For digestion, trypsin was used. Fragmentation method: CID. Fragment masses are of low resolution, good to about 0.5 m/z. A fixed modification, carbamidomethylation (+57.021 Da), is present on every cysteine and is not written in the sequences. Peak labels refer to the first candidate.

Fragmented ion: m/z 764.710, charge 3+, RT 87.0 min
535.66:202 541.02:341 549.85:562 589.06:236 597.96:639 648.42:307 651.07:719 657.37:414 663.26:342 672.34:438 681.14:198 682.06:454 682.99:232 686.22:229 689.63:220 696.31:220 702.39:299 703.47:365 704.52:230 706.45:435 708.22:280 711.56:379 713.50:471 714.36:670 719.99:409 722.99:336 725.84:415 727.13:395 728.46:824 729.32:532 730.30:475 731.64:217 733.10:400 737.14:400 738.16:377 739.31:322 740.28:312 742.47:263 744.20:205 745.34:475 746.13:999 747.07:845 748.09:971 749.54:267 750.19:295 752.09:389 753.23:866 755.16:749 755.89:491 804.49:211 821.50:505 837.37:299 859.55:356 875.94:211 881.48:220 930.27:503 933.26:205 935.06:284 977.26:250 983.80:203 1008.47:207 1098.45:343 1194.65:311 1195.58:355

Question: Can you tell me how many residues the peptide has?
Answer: 20 residues.

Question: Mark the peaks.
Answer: 728.46 (b14++), 651.07 (y5), 549.85 (b11++), 821.50 (b15++), 930.27 (b17++), 1098.45 (b11), 1194.65 (y9), 648.42 (y10++), 837.37 (y6), 977.26 (y17++), 875.94 (y15++), 933.26 (y7-NH3)

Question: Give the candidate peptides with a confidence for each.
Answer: TTHAMDVGALTPFLWAFEER (confidence 99%)

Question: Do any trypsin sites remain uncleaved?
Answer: It has none.

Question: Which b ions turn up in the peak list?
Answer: b11, b14, b15 and b17.